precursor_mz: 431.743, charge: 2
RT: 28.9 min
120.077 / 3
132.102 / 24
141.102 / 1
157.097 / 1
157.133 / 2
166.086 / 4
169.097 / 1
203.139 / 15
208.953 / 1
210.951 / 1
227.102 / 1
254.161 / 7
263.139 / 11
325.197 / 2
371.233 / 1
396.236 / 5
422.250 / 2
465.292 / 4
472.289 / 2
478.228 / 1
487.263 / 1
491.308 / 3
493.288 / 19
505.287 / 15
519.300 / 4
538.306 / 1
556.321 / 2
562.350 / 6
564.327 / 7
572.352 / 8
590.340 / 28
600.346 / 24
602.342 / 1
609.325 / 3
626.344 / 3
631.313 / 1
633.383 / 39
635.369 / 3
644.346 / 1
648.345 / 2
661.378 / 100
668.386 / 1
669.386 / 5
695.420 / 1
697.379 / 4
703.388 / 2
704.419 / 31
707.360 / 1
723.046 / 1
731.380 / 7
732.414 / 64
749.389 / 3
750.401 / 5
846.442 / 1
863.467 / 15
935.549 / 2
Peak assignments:
132.102: y(1)
609.325: y(6)
254.161: b(2)
505.287: b(5)
602.342: b(6)
731.380: b(7)
703.388: a(7)
Possible peptides:
1. RPPPGPEL | 85%
2. something else | 15%
Elemental formula: C39H63N11O11; Calculated mass: 861.4709 Da; Bonds covered: 4 of 7; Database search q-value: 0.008; From protein: Helicase SRCAP (SRCAP, Q6ZRS2); Measured neutral mass: 861.471 Da; Residues whose order the peaks leave open: R1-P2, P3-G5

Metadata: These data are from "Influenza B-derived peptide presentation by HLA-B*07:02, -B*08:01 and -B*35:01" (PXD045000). Biological source: Homo sapiens. Sample conditions: strain: C1R.B*07:02; material: B-lymphoblastoid cells; genotype: transfected with HLA-B*07:02; treatment: uninfected; extract: HLA class I peptides immunopurified with W6/32 antibody; fraction: pool 2. The analysis was done without digesting the sample with a protease. Source instrument: Q Exactive.